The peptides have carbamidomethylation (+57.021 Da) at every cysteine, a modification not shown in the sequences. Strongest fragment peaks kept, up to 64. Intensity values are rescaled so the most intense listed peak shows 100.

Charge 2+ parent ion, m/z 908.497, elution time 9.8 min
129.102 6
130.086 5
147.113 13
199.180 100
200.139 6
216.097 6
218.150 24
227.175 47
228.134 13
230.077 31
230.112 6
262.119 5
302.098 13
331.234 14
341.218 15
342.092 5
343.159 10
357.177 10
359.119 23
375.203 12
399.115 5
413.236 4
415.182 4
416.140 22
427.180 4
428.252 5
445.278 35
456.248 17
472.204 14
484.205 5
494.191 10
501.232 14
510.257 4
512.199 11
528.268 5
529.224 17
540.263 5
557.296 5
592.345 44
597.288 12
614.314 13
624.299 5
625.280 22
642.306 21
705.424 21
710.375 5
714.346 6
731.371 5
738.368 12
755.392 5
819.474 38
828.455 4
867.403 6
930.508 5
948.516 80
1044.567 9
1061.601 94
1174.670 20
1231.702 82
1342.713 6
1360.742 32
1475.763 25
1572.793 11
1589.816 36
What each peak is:
y1+: 147.113
y2+: 218.150
y3+: 331.234
y4+: 445.278
y5+: 592.345
y6+: 705.424
y7+: 819.474
y8+: 948.516
y9+: 1061.601
y10+: 1174.670
y11+: 1231.702
y12+: 1360.742
y13+: 1475.763
y14+: 1589.816
b2+: 227.175
b3+: 341.218
b4+: 456.248
b6+: 642.306
b7+: 755.392
y1-H2O+: 129.102
y1-NH3+: 130.086
y2-H2O+: 200.139
y4-NH3+: 428.252
y8-H2O+: 930.508
y9-NH3+: 1044.567
y14-NH3+: 1572.793
b6-H2O+: 624.299
b6-NH3+: 625.280
b7-NH3+: 738.368
a2+: 199.180
a6+: 614.314
internal-IN: 228.134
internal-ND: 230.077
internal-FN: 262.119
internal-DEG: 302.098
internal-IND: 343.159
internal-LEN: 357.177
internal-NDE: 359.119
internal-NIF: 375.203
internal-EGLL: 413.236
internal-DEGL: 415.182
internal-NDEG: 416.140
internal-INDE: 472.204
Plausible peptides:
#1 IINDEGLLENIFNLAK (confident, 99%)
Modified residues: none
Calculated monoisotopic mass: 1814.9778 Da
Intensity explained: 87%
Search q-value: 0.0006
Measured neutral mass: 1814.979 Da
Order not shown by the fragments: none

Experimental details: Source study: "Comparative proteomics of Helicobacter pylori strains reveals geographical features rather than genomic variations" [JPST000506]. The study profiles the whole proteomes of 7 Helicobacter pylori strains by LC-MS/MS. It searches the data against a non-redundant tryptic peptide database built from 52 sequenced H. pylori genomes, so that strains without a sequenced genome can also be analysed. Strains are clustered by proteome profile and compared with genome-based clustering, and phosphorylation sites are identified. Recorded for this sample: organism: Helicobacter pylori. Proteins were cut into peptides with trypsin.